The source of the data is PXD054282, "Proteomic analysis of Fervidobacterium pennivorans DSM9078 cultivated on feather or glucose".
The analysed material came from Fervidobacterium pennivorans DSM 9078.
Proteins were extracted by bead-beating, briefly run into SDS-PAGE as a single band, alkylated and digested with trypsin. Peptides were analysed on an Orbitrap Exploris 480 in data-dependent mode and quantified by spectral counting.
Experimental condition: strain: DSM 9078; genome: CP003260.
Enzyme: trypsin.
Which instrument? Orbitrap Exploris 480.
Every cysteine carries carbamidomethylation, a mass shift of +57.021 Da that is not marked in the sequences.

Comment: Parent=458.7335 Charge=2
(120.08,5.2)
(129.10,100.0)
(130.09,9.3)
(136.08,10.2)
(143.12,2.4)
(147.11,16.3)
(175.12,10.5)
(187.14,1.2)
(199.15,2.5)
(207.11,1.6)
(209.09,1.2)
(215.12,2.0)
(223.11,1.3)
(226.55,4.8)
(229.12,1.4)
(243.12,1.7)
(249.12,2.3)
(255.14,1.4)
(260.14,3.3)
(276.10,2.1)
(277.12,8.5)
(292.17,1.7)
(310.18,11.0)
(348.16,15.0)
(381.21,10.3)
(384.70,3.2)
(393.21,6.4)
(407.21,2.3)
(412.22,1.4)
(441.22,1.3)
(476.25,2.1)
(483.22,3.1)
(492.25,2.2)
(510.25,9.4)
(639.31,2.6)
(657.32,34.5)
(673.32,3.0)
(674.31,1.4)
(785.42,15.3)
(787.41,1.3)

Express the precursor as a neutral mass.
Multiplying (m/z − 1.00728) by 2 gives a neutral mass of 915.452 Da.

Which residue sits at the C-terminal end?
It is lysine (K).

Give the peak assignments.
F immonium = 120.08 | y1-18 = 129.10 | y1-17 = 130.09 | Y immonium = 136.08 | y1 = 147.11 | b2-17 = 243.12 | int(FE-28) = 249.12 | b2 = 260.14 | int(FE) = 277.12 | y2-18 = 292.17 | y2 = 310.18 | int(FEA) = 348.16 | y3 = 381.21 | y6-17^2 = 384.70 | y6^2 = 393.21 | b3 = 407.21 | int(KFEA) = 476.25 | y4-18 = 492.25 | y4 = 510.25 | y5-18 = 639.31 | y5 = 657.32 | y6 = 785.42

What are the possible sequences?
MKFEAYK
Confidence in the match: 99%
Runners-up: none

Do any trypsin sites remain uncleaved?
The enzyme failed to cut after K2, giving a count of 1.

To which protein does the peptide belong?
Acyl-CoA hydrolase (Ferpe_0538, H9UAY3), residues 91 to 97.

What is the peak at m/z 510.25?
The identity of the m/z 510.25 peak is y4: the last 4 residues (EAYK), charge 1+.